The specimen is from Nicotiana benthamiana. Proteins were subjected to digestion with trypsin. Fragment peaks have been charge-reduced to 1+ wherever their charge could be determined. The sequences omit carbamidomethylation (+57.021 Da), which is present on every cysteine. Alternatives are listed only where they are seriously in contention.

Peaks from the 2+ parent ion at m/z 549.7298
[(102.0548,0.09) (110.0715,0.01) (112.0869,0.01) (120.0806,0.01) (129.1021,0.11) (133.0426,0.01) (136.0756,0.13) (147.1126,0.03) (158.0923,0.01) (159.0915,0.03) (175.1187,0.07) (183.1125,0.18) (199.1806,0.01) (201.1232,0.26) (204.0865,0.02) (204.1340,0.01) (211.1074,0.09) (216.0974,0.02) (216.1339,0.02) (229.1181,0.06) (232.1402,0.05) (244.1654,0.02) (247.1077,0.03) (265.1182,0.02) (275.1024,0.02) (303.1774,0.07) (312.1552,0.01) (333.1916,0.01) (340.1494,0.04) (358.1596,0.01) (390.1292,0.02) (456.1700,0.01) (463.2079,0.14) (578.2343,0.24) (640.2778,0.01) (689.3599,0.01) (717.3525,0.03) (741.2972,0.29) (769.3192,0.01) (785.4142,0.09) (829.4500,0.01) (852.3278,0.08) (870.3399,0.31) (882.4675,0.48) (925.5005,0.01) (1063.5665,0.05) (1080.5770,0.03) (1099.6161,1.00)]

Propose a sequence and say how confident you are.
EVEYDCAGR
Estimated probability: 99%

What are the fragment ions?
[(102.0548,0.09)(a1) (110.0715,0.01)(?) (112.0869,0.01)(Imm-R-NH3) (120.0806,0.01)(?) (129.1021,0.11)(?) (133.0426,0.01)(Imm-C(cam)) (136.0756,0.13)(Imm-Y) (147.1126,0.03)(?) (158.0923,0.01)(y1-NH3) (159.0915,0.03)(?) (175.1187,0.07)(y1) (183.1125,0.18)(?) (199.1806,0.01)(?) (201.1232,0.26)(a2) (204.0865,0.02)(?) (204.1340,0.01)(?) (211.1074,0.09)(b2-H2O) (216.0974,0.02)(?) (216.1339,0.02)(?) (229.1181,0.06)(b2) (232.1402,0.05)(y2) (244.1654,0.02)(?) (247.1077,0.03)(?) (265.1182,0.02)(?) (275.1024,0.02)(?) (303.1774,0.07)(y3) (312.1552,0.01)(?) (333.1916,0.01)(?) (340.1494,0.04)(b3-H2O) (358.1596,0.01)(b3) (390.1292,0.02)(?) (456.1700,0.01)(?) (463.2079,0.14)(y4) (578.2343,0.24)(y5) (640.2778,0.01)(?) (689.3599,0.01)(?) (717.3525,0.03)(?) (741.2972,0.29)(y6) (769.3192,0.01)(?) (785.4142,0.09)(?) (829.4500,0.01)(?) (852.3278,0.08)(y7-H2O) (870.3399,0.31)(y7) (882.4675,0.48)(?) (925.5005,0.01)(?) (1063.5665,0.05)(?) (1080.5770,0.03)(?) (1099.6161,1.00)(?)]

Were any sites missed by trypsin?
None were missed.

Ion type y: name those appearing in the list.
y1, y2, y3, y4, y5, y6 and y7.

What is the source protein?
Pre-mRNA-splicing factor SLU7 (LOC104221183, A0A1U7VZV1, Nicotiana sylvestris), residues 368 to 376; it is shared, with other genes numbering 1.

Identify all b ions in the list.
b2 and b3.